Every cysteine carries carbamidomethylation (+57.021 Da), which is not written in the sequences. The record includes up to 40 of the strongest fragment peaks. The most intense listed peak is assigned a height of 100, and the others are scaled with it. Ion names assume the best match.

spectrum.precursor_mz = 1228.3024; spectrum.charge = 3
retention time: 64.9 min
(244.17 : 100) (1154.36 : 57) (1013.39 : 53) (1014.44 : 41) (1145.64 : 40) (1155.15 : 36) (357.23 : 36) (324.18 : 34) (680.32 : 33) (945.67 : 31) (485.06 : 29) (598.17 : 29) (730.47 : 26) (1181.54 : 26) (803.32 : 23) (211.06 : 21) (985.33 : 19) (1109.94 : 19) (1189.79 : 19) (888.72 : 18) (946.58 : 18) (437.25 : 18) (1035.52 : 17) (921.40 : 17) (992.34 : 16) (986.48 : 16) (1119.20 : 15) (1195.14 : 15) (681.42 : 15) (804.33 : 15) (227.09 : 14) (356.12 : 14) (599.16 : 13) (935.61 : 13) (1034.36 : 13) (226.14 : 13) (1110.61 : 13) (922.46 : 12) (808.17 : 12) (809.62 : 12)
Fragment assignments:
226.14 y2-H2O+
227.09 y2-NH3+
244.17 y2+
357.23 y3+
680.32 y6+
681.42 y6+ 13C
730.47 b12++
803.32 b6+
804.33 b6+ 13C
888.72 y17-H2O++
921.40 b24+++
945.67 b15++
1013.39 b8+
1014.44 b8+ 13C
1034.36 b27+++
1110.61 b9+
1154.36 b20++
1181.54 a10+ or y21++
Best candidate: [Gln->pyro-Glu]-QRYWGEPIPVIHWEDGTSTAVPEEELPLILPK
How sure: good, 90%
Elemental formula: C172H256N40O50
Bonds covered: 11 of 31
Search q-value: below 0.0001
Protein: Leucine--tRNA ligase (leuS, P36430)
Location: 420-451
Precursor neutral mass: 3681.885 Da
Stretches of unproven order: Q1-E6, P7-I8, V10-H12, W13-D15, G16-A20, V21-E24, E25-L26, P31-K32

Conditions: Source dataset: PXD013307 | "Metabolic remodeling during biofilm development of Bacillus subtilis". The sample was sourced from Bacillus subtilis subsp. subtilis NCIB 3610 = ATCC 6051 = DSM 10. Enzyme: trypsin. Ion dissociation was performed by HCD. Fragment masses are of low resolution, good to about 0.5 m/z.